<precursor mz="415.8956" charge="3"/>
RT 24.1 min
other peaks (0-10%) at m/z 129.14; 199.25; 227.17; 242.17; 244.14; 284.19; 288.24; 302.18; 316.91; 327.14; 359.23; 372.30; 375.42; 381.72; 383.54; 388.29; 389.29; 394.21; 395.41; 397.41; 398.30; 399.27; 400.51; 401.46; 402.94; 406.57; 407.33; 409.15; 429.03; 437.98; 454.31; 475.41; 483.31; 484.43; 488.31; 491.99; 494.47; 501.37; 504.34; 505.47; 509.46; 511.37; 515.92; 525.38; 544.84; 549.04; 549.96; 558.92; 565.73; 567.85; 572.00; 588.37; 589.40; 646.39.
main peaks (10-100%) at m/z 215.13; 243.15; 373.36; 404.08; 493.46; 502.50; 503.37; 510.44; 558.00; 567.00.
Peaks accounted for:
- 373.36: y7++
- 437.98: y8++
- 502.50: y9++
- 567.00: y10++
- 243.15: b2
- 372.30: b3
- 501.37: b4
- 359.23: y3-NH3
- 493.46: y9-H2O++
- 558.00: y10-H2O++
- 215.13: a2
Interpretation: IEEEIKGATQK
Reliability: 99%
Not ruled out: n/a
PTMs: none | Calculated mass: 1244.6612 Da | Mass error: +3.0 ppm | Explained intensity: 60% | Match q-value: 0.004 | Source protein: Ferrous iron transport protein B (feoB2, Q180B7) | Residues: 150-160 | Neutral mass: 1244.665 Da | Stretches of unproven order: I5-K11

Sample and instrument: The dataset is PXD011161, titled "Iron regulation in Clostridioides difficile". Taxon: Clostridioides difficile 050-P50-2011. Sample conditions: material: cells (cytoplasmic proteome); genotype: wild type; treatment: low iron; dose: 0.2 µM iron; time: exponential growth phase; medium: Clostridium difficile minimal medium (CDMM). The digesting enzyme was trypsin. Setup: LTQ Orbitrap Elite, CID. Fragment masses are of low resolution, good to about 0.5 m/z.